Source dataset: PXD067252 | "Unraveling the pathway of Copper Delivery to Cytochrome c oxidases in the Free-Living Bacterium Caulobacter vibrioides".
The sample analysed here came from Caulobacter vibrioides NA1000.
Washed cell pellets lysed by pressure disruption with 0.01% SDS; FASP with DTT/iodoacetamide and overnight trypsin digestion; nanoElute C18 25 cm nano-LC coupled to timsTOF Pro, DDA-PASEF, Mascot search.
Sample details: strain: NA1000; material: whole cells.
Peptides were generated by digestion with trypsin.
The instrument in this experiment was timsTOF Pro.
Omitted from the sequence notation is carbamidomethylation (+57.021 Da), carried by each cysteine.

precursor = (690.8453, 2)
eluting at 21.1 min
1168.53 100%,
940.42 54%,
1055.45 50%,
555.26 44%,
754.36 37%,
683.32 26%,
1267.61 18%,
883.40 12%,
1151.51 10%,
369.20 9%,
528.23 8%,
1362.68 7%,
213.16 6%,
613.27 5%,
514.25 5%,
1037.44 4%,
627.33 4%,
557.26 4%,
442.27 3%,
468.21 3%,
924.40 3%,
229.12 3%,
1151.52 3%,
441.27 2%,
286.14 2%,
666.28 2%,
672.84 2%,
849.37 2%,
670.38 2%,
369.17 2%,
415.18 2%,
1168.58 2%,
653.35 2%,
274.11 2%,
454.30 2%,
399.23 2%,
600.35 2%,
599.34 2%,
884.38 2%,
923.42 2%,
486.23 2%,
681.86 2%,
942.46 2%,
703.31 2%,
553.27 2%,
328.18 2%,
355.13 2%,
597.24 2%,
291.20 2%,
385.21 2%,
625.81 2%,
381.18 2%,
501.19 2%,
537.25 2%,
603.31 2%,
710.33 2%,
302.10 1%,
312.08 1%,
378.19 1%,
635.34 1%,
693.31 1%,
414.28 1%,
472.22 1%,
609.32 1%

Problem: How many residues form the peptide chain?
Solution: It contains 13 residues.

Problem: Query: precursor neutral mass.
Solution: Computed: 1379.676 Da. Method: (m/z − 1.00728) × 2.

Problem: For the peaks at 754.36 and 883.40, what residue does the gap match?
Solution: Observed 129.04, residue mass 129.04, matched to glutamate (E).

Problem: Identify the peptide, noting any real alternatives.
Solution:
1. LVLDGEAQGEGHR: 0.99

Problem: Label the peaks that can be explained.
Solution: 213.16 [b2], 229.12 [LD internal], 302.10 [DGE internal], 369.17 [y7-NH3++], 369.20 [y3], 415.18 [LDGE internal], 441.27 [b4], 528.23 [y10++], 537.25 [y5-H2O], 555.26 [y5], 599.34 [a6], 627.33 [b6], 683.32 [y6], 754.36 [y7], 883.40 [y8], 940.42 [y9], 1037.44 [y10-H2O], 1055.45 [y10], 1151.51 [y11-NH3], 1168.53 [y11], 1267.61 [y12]